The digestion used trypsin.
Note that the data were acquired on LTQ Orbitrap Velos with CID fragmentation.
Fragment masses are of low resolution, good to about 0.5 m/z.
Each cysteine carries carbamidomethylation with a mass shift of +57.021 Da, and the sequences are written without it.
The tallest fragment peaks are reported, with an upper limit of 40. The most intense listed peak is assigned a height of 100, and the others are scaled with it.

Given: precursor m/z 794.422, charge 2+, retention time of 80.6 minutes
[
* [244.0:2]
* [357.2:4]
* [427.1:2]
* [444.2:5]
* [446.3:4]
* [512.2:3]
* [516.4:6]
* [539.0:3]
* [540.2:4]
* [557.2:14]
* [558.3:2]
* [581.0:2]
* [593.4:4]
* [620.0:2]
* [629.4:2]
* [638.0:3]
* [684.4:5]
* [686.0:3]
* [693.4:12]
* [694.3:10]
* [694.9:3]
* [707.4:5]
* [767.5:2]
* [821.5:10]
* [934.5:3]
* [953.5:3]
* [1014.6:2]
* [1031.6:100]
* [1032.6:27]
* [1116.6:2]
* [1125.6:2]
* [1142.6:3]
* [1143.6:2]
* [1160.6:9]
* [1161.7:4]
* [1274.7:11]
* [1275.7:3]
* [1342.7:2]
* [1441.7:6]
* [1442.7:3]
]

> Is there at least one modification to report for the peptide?
No, nothing to report.

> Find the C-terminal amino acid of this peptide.
Lysine (K)

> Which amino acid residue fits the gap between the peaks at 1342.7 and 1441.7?
They sit 99.0 apart, and that matches valine (V) (residue mass 99.1).

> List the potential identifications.
AEINEPLNNFSLVK [almost certain, 99%]

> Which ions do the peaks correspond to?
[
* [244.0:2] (?)
* [357.2:4] (?)
* [427.1:2] (?)
* [444.2:5] (?)
* [446.3:4] (y4)
* [512.2:3] (?)
* [516.4:6] (y9^2)
* [539.0:3] (?)
* [540.2:4] (b5-NH3)
* [557.2:14] (b5)
* [558.3:2] (b5 iso1)
* [581.0:2] (?)
* [593.4:4] (y5)
* [620.0:2] (?)
* [629.4:2] (?)
* [638.0:3] (y11^2)
* [684.4:5] (?)
* [686.0:3] (?)
* [693.4:12] (?)
* [694.3:10] (?)
* [694.9:3] (?)
* [707.4:5] (y6)
* [767.5:2] (b7)
* [821.5:10] (y7)
* [934.5:3] (y8)
* [953.5:3] (?)
* [1014.6:2] (y9-NH3)
* [1031.6:100] (y9)
* [1032.6:27] (y9 iso1)
* [1116.6:2] (?)
* [1125.6:2] (b10-NH3)
* [1142.6:3] (b10)
* [1143.6:2] (?)
* [1160.6:9] (y10)
* [1161.7:4] (y10 iso1)
* [1274.7:11] (y11)
* [1275.7:3] (y11 iso1)
* [1342.7:2] (b12)
* [1441.7:6] (b13)
* [1442.7:3] (b13 iso1)
]

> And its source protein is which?
Uncharacterized protein (mhp539, Q600B7, Mesomycoplasma hyopneumoniae), residues 1297 to 1310.

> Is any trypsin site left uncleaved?
Missed sites: 0.

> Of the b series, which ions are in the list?
b5, b7, b10, b12 and b13.